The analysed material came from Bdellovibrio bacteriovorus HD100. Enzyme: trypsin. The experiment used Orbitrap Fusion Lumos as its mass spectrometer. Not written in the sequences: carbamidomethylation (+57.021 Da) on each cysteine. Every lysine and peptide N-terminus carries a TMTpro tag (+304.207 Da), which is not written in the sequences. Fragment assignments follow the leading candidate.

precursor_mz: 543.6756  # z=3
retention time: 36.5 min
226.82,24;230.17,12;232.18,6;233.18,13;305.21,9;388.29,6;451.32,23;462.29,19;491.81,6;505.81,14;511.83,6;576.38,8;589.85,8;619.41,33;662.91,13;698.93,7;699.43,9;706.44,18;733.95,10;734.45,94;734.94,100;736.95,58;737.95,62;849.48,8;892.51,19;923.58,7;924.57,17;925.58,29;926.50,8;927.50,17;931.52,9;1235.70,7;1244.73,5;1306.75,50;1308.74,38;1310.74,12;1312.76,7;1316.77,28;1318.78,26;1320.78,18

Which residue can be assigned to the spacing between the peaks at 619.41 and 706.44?
The two peaks differ by 87.03; this matches serine (S), residue mass 87.03.

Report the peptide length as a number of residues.
The peptide is 7 residues long.

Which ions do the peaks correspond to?
451.32 -> y1 +K, 619.41 -> y3 +PA, 706.44 -> y4 +S, 892.51 -> y6 +GE, 923.58 -> b3 +KGE, 462.29 -> b3^2+, 505.81 -> b4^2+ +S, 589.85 -> b6^2+ +PA, 305.21 -> tag ion

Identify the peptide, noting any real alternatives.
KGESPAK (0.98)

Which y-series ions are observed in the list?
y1, y3, y4 and y6.

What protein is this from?
Membrane protein containing HD superfamily hydrolase domain (Bd1486, Q6MMY4), residues 9 to 15.

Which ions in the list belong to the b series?
b3, b4 and b6.